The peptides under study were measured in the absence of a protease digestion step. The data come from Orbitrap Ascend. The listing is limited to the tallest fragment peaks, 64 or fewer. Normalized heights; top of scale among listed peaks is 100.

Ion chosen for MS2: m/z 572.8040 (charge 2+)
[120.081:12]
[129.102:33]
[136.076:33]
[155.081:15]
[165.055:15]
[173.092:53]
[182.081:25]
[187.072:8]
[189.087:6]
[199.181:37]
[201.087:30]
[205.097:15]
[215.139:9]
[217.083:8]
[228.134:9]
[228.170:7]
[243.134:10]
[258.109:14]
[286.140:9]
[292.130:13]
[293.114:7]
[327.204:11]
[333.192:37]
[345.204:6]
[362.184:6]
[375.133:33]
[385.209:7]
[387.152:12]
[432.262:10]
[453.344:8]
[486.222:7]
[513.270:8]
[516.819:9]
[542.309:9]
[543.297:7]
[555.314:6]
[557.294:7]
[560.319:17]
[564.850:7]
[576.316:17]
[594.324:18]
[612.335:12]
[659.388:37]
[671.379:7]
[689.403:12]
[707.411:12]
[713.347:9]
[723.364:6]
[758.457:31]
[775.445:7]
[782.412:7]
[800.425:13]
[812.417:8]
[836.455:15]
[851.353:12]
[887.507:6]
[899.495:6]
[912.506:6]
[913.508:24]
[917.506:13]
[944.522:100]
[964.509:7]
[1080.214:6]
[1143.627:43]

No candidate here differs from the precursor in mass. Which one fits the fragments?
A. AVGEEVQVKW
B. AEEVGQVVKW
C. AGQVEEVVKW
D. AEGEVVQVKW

D, peptide AEGEVVQVKW.

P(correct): 99%
Fragment assignments: 944.522 = y8; 173.092 = a2; 659.388 = y5; 333.192 = y2; 758.457 = y6; 201.087 = b2; 560.319 = y4; 205.097 = y1; 258.109 = b3; 387.152 = b4; 327.204 = int(VVQ); 432.262 = y3; 542.309 = y4-H2O; 713.347 = b7; 286.140 = int(GEV); 812.417 = b8; 543.297 = y4-NH3; 385.209 = int(GEVV); 486.222 = b5; 887.507 = y7
Probable co-eluting peptide: HEIITLEQY, 2+, precursor 573.30. Ions: 182.081 = y1; 594.324 = b5; 707.411 = b6; 836.455 = b7; 964.509 = b8